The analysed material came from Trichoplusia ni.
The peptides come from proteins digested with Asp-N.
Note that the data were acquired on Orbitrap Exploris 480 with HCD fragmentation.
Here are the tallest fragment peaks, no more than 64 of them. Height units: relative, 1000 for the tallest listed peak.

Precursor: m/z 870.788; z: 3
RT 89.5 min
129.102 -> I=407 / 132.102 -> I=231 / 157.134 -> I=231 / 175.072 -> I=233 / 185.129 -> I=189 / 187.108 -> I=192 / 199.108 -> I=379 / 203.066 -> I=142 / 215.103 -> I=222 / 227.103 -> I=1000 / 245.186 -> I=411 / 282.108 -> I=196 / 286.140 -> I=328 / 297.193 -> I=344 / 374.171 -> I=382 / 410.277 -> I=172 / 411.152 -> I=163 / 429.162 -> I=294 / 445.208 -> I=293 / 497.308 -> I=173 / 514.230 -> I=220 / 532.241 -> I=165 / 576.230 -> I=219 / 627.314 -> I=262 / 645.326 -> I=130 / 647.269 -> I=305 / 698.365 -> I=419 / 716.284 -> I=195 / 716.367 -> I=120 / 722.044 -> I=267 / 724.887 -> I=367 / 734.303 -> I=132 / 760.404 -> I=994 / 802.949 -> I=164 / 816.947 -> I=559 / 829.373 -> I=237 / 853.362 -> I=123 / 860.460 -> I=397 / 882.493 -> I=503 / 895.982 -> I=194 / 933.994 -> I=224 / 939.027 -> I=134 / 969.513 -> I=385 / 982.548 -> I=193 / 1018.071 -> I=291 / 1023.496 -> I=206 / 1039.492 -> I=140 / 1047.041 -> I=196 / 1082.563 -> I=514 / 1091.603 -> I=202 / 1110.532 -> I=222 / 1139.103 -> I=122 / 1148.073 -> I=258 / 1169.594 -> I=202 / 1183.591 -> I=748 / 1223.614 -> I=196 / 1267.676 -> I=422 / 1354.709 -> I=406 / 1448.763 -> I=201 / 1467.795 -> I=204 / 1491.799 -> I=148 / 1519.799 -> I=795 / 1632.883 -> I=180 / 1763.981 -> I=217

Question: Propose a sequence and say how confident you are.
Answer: DSPEFASIPAKISPQARQNQEAIL
P(correct): 99%

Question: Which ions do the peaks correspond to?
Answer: 132.102 y1, 175.072 a2, 203.066 b2, 245.186 y2, 282.108 b3-H2O, 297.193 PAK internal, 374.171 PEF internal, 410.277 IPAK internal, 411.152 b4-H2O, 429.162 b4, 445.208 PEFA internal, 497.308 PAKIS internal, 532.241 PEFAS internal, 576.230 b5, 645.326 PEFASI internal, 647.269 b6, 716.284 b7-H2O, 734.303 b7, 829.373 b8-H2O, 882.493 y16²⁺, 939.027 y17²⁺, 982.548 y18²⁺, 1018.071 y19²⁺, 1091.603 y20²⁺, 1148.073 b21²⁺, 1183.591 b22²⁺, 1267.676 y11, 1354.709 y12, 1467.795 y13, 1763.981 y16

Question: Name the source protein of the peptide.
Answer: Talin-1 isoform X1 (LOC113499982, A0A7E5W6Y1), residues 1594 to 1617.

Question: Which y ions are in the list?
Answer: y1, y2, y11, y12, y13, y16, y17, y18, y19 and y20.

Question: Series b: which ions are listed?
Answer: b2, b4, b5, b6, b7, b21 and b22.